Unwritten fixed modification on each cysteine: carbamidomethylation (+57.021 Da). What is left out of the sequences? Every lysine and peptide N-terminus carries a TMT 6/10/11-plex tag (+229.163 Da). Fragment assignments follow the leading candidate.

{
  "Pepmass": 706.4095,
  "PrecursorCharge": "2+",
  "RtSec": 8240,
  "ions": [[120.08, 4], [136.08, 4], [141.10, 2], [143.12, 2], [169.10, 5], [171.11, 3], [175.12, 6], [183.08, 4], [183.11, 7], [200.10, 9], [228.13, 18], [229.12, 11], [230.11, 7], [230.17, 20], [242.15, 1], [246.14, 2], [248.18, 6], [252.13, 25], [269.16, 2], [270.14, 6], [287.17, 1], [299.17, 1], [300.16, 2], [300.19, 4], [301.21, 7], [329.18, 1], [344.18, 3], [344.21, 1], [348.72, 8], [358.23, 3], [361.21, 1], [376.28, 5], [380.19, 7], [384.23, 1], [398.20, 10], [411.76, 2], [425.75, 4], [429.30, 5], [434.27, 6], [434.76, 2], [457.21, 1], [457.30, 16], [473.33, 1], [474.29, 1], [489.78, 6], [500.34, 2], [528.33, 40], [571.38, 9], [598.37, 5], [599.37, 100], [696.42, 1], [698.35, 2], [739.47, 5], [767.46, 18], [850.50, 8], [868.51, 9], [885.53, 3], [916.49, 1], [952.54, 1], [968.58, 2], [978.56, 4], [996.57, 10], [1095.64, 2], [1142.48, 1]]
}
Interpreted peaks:
b5 599.37
b4 528.33
internal PAT-18 252.13
cleaved tag 230.17
b7 767.46
y2-18 228.13
b3 457.30
y2-17 229.12
internal PATQ 398.20
b9 996.57
b8 868.51
a5 571.38
internal AQ 200.10
b8-18 850.50
internal TQ 230.11
b1 301.21
internal PAT 270.14
a3 429.30
internal AP 169.10
a7 739.47
b9-18 978.56
b2 358.23
internal VA 171.11
internal AP-28 141.10
y2 246.14
b10 1095.64
y3-17 300.16
a4 500.34
a9 968.58
internal VA-28 143.12
b6 696.42
internal VAA 242.15
y3-18 299.17
internal TQV 329.18
Sequence: AGVAAPATQVAQV
Conf.: almost certain
Modifications: only the fixed ones
Elemental formula: C59[13C]4H107N16[15N]O19
Theoretical neutral mass: 1410.8034 Da
Error: +0.8 ppm
Bonds covered: 11 of 12
Protein match: Plectin (PLEC, Q15149)
Species: Homo sapiens
Neutral mass: 1410.804 Da
Peptide ends: one end was not made by the enzyme
Order not shown by the fragments: Q12-V13

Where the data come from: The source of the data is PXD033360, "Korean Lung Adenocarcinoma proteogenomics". The biological material was derived from Homo sapiens. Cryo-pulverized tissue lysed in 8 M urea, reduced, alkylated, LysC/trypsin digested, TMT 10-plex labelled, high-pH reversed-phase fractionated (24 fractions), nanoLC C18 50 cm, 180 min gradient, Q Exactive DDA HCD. Recorded for this sample: material: lung tissue; clinical group: never-smoker lung adenocarcinoma without EGFR or ALK alteration; extract: tryptic peptides, high-pH reversed-phase fraction, global proteome; fraction: 12. Digested with trypsin. Spectra from Q Exactive, fragmentation method HCD.